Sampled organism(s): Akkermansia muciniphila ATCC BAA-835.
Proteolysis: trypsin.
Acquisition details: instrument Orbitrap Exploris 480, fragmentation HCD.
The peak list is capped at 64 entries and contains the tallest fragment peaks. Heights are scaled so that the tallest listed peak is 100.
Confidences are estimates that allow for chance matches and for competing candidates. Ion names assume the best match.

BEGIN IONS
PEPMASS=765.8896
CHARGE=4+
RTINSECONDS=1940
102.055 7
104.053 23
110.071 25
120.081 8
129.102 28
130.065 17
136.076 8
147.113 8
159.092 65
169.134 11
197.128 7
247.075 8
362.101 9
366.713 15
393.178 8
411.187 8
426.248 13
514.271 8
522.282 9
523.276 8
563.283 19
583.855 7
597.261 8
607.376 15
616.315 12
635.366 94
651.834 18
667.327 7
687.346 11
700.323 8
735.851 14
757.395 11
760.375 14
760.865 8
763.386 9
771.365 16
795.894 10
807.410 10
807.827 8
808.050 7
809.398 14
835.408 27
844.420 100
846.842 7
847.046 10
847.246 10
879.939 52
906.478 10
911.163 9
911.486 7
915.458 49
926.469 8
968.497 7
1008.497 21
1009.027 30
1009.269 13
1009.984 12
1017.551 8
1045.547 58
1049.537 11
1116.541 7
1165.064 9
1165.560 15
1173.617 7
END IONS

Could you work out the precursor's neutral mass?
Computed: 3059.529 Da. Method: (m/z − 1.00728) × 4.

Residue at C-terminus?
Lysine, written K.

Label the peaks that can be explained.
y1 +K = 147.11, y4 +HAA = 426.25, y7 +EAH = 763.39, y12^2+ = 667.33, y13^2+ +W = 760.38, y14^2+ +A = 795.89, y15^2+ +P = 844.42, y15^3+ = 563.28, y16^2+ +A = 879.94, y17^2+ +A = 915.46, y18^2+ +W = 1008.50, y20^2+ +SE = 1116.54, y21^2+ +P = 1165.06, y22^3+ +P = 809.40, b4 = 522.28, b5 +L = 635.37, b6^2+ +P = 366.71, b9 +PSE = 1045.55, b9^2+ = 523.28, b10^2+ +W = 616.32, b11^2+ +A = 651.83, b12^2+ +A = 687.35, y1-18 = 129.10, y15-18^2+ = 835.41, b9-18^2+ = 514.27, a5 = 607.38, a9 = 1017.55, int. PPSE = 411.19, immonium E = 102.06, immonium H = 110.07, immonium F = 120.08, immonium W = 159.09, y21^2+ M+1 = 1165.56

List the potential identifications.
ARFFLPPSEWAAPAWELRGDEAHHAAK (0.99)

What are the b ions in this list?
b4, b5, b6, b9, b10, b11 and b12.

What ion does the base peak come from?
Peak at m/z 844.420, assigned y15^2+: the last 15 residues (PAWELRGDEAHHAAK), charge 2+.

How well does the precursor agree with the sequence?
Theoretical m/z = 765.8861, thus error = +4.5 ppm.

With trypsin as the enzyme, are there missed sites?
The sequence shows 2: after R2 and R18.